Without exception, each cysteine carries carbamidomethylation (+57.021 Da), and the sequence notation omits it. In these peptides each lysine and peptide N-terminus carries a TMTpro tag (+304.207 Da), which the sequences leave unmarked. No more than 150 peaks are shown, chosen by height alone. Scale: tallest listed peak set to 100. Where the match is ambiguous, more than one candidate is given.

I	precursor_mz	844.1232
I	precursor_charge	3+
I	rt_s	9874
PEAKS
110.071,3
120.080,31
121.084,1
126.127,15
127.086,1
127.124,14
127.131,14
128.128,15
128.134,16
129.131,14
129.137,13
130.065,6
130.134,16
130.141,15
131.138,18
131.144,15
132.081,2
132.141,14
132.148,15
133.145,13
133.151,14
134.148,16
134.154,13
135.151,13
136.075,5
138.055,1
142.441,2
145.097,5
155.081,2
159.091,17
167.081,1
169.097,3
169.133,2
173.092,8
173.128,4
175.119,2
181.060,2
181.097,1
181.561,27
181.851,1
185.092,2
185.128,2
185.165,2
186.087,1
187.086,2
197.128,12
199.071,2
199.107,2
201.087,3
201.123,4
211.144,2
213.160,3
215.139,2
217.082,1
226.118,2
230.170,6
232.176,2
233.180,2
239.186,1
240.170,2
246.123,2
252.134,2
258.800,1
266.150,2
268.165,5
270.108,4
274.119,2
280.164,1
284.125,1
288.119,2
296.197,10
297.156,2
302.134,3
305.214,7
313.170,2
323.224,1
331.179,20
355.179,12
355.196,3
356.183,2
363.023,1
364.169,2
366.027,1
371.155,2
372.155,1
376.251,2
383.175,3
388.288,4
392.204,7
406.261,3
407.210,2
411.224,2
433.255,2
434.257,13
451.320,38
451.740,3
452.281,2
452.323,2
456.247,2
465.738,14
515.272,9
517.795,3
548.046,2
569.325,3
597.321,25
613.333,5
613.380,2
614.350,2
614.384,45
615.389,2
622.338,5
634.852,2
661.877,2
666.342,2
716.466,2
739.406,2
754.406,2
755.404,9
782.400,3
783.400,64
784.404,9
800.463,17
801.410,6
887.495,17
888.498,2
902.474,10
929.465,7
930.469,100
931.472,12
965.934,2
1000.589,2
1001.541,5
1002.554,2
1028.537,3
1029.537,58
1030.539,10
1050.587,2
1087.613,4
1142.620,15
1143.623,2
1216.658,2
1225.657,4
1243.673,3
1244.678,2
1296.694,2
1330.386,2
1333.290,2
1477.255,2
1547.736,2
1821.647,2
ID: EYWFVLTAESLSWYK
P(correct): 99%
Calculated mass: 2529.3441 Da; Error: +1.5 ppm; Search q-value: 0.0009; Protein match: Dynamin-2 (DNM2, P50570); Organism: Homo sapiens; Order taken from the database: S10-L11
What each peak is: 120.080 [imm. F] | 121.084 [imm. F isotope] | 126.127 [reporter] | 127.124 [reporter] | 127.131 [reporter] | 128.128 [reporter] | 128.134 [reporter] | 129.131 [reporter] | 129.137 [reporter] | 130.134 [reporter] | 130.141 [reporter] | 131.138 [reporter] | 131.144 [reporter] | 132.141 [reporter] | 132.148 [reporter] | 133.145 [reporter] | 133.151 [reporter] | 134.148 [reporter] | 134.154 [reporter] | 135.151 [reporter] | 136.075 [imm. Y] | 145.097 [int TA-CO] | 155.081 [int TA-H2O] | 159.091 [imm. W] | 173.092 [int TA] | 173.128 [int SL-CO] | 185.165 [int VL-CO] | 197.128 [int LT-H2O] | 199.071 [int ES-H2O] | 201.087 [int AE] | 201.123 [int SL] | 213.160 [int VL] | 215.139 [int LT] | 217.082 [int ES] | 246.123 [int SW-CO] | 270.108 [int AES-H2O] | 274.119 [int SW] | 284.125 [int TAE-H2O] | 288.119 [int AES] | 302.134 [int TAE] | 305.214 [tag ion] | 406.261 [a1] | 434.257 [b1] | 451.320 [y1] | 452.323 [y1 isotope] | 569.325 [a2] | 597.321 [b2] | 614.384 [y2] | 615.389 [y2 isotope] | 755.404 [a3] | 783.400 [b3] | 784.404 [b3 isotope] | 800.463 [y3] | 887.495 [y4] | 888.498 [y4 isotope] | 902.474 [a4] | 930.469 [b4] | 931.472 [b4 isotope] | 1001.541 [a5] | 1029.537 [b5] | 1030.539 [b5 isotope] | 1087.613 [y6] | 1142.620 [b6] | 1143.623 [b6 isotope] | 1216.658 [y7] | 1225.657 [b7-H2O] | 1243.673 [b7] | 1244.678 [b7 isotope] | 1296.694 [b8-H2O]

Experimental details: The sample material stems from Homo sapiens. Experimental condition: strain: HEK293T; material: cell lysate; extract: DBIA-labelled cysteine peptides, streptavidin enrichment. The digestion used trypsin. Instrument: Orbitrap Eclipse (fragmentation by HCD).